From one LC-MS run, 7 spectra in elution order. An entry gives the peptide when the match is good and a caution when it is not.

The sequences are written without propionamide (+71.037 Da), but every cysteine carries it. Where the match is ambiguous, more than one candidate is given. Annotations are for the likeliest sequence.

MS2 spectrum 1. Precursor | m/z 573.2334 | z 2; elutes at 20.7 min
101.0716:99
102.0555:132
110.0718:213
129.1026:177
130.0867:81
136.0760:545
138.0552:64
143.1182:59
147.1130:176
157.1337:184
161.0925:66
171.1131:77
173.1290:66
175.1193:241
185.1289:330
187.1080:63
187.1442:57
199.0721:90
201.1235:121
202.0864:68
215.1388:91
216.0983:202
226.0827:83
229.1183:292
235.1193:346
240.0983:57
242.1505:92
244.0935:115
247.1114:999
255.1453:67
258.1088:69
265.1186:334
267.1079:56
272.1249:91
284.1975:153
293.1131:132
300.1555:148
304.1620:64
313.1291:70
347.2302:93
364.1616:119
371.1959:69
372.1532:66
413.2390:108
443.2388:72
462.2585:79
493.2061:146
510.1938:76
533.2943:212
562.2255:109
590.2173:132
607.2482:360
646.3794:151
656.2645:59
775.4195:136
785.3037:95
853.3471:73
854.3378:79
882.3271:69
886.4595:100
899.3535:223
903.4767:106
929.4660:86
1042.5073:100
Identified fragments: 247.1114 (y2+ +PM), 853.3471 (y7+), 293.1131 (b2+ +YE), 656.2645 (b5+ +PHE), 785.3037 (b6+ +E), 899.3535 (b7+ +N), 372.1532 (b3-H2O+), 882.3271 (b7-NH3+), 265.1186 (a2+), 364.1616 (internal-EPH), 493.2061 (internal-EPHE), 510.1938 (internal-HEEN), 607.2482 (internal-PHEEN), 102.0555 (imm(E)), 110.0718 (imm(H)), 136.0760 (imm(Y))
Plausible peptides:
1. YEPHEENPM [95%]
Peptide ends: one end was not made by the enzyme

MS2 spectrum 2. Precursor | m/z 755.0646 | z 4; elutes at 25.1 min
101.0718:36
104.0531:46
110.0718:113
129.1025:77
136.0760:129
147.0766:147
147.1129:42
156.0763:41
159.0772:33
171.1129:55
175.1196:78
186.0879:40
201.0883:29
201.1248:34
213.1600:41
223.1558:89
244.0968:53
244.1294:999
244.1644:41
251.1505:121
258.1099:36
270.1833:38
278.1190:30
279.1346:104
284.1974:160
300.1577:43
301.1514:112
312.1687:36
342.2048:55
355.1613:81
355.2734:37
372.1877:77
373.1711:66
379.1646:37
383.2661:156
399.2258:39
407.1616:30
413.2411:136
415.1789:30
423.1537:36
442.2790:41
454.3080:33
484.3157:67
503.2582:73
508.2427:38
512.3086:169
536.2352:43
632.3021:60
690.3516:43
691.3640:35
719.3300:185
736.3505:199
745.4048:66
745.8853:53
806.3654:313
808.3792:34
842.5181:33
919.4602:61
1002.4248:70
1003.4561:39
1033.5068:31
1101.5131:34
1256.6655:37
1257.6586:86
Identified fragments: 175.1196 (y1+ +R), 503.2582 (y4+ +EQA), 632.3021 (y5+ +E), 719.3300 (y6+ +S), 806.3654 (y7+ +S), 919.4602 (y8+ +L), 1033.5068 (y9+ +N), 159.0772 (b2+ +SA), 508.2427 (y9-H2O++), 101.0718 (imm(Q)), 104.0531 (imm(M))
Plausible peptides:
1. SANNDQSGMGAGAGTGMEN(deam)GSSNLSSEEQAR as its M+2 isotope [55%]
2. SANN(deam)DQSGMGAGAGTGMENGSSNLSSEEQAR as its M+2 isotope [10%]
3. SAN(deam)NDQSGMGAGAGTGMENGSSNLSSEEQAR as its M+2 isotope [10%]
4. something else [25%]

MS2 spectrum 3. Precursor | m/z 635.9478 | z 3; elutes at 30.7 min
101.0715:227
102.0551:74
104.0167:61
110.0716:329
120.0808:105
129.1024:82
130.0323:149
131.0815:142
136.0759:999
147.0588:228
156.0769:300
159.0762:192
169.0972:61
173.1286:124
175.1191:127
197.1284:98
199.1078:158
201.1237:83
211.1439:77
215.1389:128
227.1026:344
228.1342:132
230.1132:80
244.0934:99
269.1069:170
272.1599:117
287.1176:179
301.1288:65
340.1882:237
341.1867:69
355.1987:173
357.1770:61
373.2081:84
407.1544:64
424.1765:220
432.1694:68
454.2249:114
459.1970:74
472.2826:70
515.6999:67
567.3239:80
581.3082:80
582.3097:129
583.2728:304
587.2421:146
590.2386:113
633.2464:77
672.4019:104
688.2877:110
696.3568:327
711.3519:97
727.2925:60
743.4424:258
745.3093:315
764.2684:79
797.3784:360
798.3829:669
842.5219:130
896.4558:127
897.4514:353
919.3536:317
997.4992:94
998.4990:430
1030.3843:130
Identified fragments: 156.0769 (y1+ +H), 287.1176 (y2+ +M), 424.1765 (y3+ +H), 587.2421 (y4+ +Y), 688.2877 (y5+ +T), 745.3093 (y6+ +G), 919.3536 (y7+ +C), 727.2925 (y11++), 211.1439 (b2+ +IP), 340.1882 (b3+ +E), 696.3568 (b6+ +LNE), 269.1069 (y2-H2O+), 1030.3843 (y8-NH3+), 515.6999 (y8-NH3++), 357.1770 (internal-ELN), 407.1544 (internal-NEY), 432.1694 (internal-YHM), 459.1970 (internal-GTYH), 583.2728 (internal-PELNE), 101.0715 (imm(Q)), 102.0551 (imm(E)), 110.0716 (imm(H)), 136.0759 (imm(Y))
Plausible peptides:
1. IPELNEYQCGTYHMH [99%]
Peptide ends: one end was not made by the enzyme

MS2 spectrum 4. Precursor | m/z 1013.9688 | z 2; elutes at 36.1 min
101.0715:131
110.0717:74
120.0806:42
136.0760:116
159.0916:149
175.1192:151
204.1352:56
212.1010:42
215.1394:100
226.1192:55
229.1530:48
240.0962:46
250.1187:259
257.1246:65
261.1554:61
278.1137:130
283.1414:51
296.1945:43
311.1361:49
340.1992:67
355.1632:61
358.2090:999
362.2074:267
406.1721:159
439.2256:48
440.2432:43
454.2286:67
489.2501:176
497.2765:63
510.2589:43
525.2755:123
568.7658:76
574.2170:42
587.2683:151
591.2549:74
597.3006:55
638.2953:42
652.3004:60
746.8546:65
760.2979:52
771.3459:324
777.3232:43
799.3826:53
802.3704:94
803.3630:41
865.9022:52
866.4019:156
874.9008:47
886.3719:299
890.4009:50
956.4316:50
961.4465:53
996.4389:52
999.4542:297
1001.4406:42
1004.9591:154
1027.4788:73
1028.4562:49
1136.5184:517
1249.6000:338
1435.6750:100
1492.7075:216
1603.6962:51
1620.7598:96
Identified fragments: 175.1192 (y1+ +R), 439.2256 (y3+ +TY), 510.2589 (y4+ +A), 597.3006 (y5+ +S), 771.3459 (y6+ +C), 886.3719 (y7+ +D), 999.4542 (y8+ +I), 1136.5184 (y9+ +H), 568.7658 (y9++), 1249.6000 (y10+ +L), 1435.6750 (y11+ +W), 1492.7075 (y12+ +G), 746.8546 (y12++), 1620.7598 (y13+ +Q), 874.9008 (y14++ +Q), 956.4316 (y15++ +Y), 278.1137 (b2+ +NY), 406.1721 (b3+ +Q), 591.2549 (b5+ +QG), 777.3232 (b6+ +W), 890.4009 (b7+ +L), 1027.4788 (b8+ +H), 802.3704 (y13-NH3++), 865.9022 (y14-H2O++), 866.4019 (y14-NH3++), 574.2170 (b5-NH3+), 760.2979 (b6-NH3+), 250.1187 (a2+), 1004.9591 (p-NH3++), 257.1246 (internal-QQ), 101.0715 (imm(Q)), 110.0717 (imm(H)), 136.0760 (imm(Y)), 159.0916 (imm(W))
Plausible peptides:
1. NYQQGWLHIDCSATYR as its M+1 isotope [99%]

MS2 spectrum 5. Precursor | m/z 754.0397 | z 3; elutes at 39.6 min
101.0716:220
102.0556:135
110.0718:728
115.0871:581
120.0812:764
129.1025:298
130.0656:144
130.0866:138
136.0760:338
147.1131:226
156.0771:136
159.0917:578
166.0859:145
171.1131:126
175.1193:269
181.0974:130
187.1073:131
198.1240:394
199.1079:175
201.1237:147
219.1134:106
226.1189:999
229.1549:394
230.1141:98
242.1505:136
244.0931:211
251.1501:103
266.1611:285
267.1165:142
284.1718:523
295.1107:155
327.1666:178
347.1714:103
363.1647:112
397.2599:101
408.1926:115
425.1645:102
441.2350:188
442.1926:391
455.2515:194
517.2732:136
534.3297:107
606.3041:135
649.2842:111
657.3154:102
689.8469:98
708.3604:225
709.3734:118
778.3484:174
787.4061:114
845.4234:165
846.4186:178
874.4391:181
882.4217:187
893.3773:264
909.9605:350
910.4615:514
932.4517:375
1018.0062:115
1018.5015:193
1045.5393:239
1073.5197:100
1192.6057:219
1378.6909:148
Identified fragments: 147.1131 (y1+ +K), 284.1718 (y2+ +H), 397.2599 (y3+ +I), 708.3604 (y5+ +CH), 845.4234 (y6+ +H), 932.4517 (y7+ +S), 1045.5393 (y8+ +L), 1192.6057 (y9+ +F), 1378.6909 (y10+ +W), 689.8469 (y10++), 909.9605 (y14++), 1018.0062 (y16++ +TD), 226.1189 (b2+ +PQ), 327.1666 (b3+ +T), 442.1926 (b4+ +D), 882.4217 (b8+), 129.1025 (y1-H2O+), 130.0866 (y1-NH3+), 266.1611 (y2-H2O+), 1073.5197 (y17-NH3++), 425.1645 (b4-NH3+), 198.1240 (a2+), 171.1131 (internal-PT-CO), 181.0974 (internal-PT-H2O), 199.1079 (internal-PT), 201.1237 (internal-LS), 230.1141 (internal-QT), 251.1501 (internal-HI), 441.2350 (internal-PTLE), 101.0716 (imm(Q)), 102.0556 (imm(E)), 110.0718 (imm(H)), 120.0812 (imm(F)), 159.0917 (imm(W)), 910.4615 (y14++ isotope), 1018.5015 (y16++ isotope)
Plausible peptides:
1. PQTDPTLEWFLSHCHIHK [99%]

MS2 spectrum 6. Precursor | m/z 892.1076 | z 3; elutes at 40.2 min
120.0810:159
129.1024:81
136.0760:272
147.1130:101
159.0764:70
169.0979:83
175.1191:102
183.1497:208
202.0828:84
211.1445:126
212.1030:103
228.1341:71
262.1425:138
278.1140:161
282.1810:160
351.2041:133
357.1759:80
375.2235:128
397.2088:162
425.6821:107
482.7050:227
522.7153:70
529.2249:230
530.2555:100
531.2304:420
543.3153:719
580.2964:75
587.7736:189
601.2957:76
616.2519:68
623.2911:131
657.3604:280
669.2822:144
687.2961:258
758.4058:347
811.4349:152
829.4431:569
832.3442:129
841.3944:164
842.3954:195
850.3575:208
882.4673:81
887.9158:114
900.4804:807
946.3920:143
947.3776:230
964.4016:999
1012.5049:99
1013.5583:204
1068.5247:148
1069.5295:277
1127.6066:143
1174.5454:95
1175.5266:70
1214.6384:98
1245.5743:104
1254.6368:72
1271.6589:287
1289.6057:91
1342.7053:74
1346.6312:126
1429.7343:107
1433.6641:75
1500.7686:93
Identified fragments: 147.1130 (y1+ +K), 262.1425 (y2+ +D), 375.2235 (y3+ +L), 543.3153 (y5+ +PA), 657.3604 (y6+ +N), 758.4058 (y7+ +T), 829.4431 (y8+ +A), 900.4804 (y9+ +A), 1013.5583 (y10+ +L), 1127.6066 (y11+ +N), 1214.6384 (y12+ +S), 1271.6589 (y13+ +G), 1342.7053 (y14+ +A), 1429.7343 (y15+ +S), 1500.7686 (y16+ +A), 357.1759 (b4+), 529.2249 (b6+ +GD), 616.2519 (b7+ +S), 687.2961 (b8+ +A), 850.3575 (b9+ +Y), 964.4016 (b10+ +N), 1174.5454 (b12+ +PL), 1245.5743 (b13+ +A), 129.1024 (y1-H2O+), 811.4349 (y8-H2O+), 882.4673 (y9-H2O+), 1254.6368 (y13-NH3+), 669.2822 (b8-H2O+), 832.3442 (b9-H2O+), 946.3920 (b10-H2O+), 947.3776 (b10-NH3+), 228.1341 (a3+), 159.0764 (internal-SA), 169.0979 (internal-PA), 183.1497 (internal-PL-CO), 202.0828 (internal-SN), 211.1445 (internal-PL), 212.1030 (internal-NP), 278.1140 (internal-YN), 282.1810 (internal-PLA), 397.2088 (internal-PALD), 136.0760 (imm(Y))
Plausible peptides:
1. PSATGDSAYNPLASAGSNLAATNPALDK [99%]

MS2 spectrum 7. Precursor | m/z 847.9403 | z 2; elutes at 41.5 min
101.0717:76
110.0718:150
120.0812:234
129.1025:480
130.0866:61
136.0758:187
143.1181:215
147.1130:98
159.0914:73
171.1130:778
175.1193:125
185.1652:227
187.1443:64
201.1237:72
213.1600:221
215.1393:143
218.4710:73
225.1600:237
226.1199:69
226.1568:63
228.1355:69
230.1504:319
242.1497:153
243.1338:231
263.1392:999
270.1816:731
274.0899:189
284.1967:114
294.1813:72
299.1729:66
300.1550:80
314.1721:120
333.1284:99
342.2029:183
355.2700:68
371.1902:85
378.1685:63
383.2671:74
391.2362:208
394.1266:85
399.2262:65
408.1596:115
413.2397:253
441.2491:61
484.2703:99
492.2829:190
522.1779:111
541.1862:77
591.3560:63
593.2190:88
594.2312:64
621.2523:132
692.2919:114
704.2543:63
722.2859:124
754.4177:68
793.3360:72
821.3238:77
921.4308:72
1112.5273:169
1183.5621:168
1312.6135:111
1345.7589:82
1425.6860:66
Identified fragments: 263.1392 (y2+ +PF), 391.2362 (y3+ +K), 492.2829 (y4+ +T), 591.3560 (y5+ +V), 754.4177 (y6+ +Y), 1112.5273 (y10+), 1183.5621 (y11+ +A), 1312.6135 (y12+ +E), 1425.6860 (y13+ +L), 171.1130 (b2+ +VA), 270.1816 (b3+ +V), 383.2671 (b4+ +L), 143.1181 (a2+), 355.2700 (a4+), 185.1652 (internal-VL-CO), 201.1237 (internal-VT), 213.1600 (internal-VL), 215.1393 (internal-LE-CO), 226.1568 (internal-KP), 230.1504 (internal-TK), 243.1338 (internal-LE), 284.1967 (internal-AVL), 314.1721 (internal-LEA), 342.2029 (internal-VLE), 371.1902 (internal-LEAG), 378.1685 (internal-DYV), 394.1266 (internal-DDY), 413.2397 (internal-AVLE), 120.0812 (imm(F)), 136.0758 (imm(Y))
Plausible peptides:
1. VAVLEAGADDYVTKPF [99%]
Peptide ends: one end was not made by the enzyme

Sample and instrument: Proteins were cut into peptides with trypsin. The measurements were made on Q Exactive.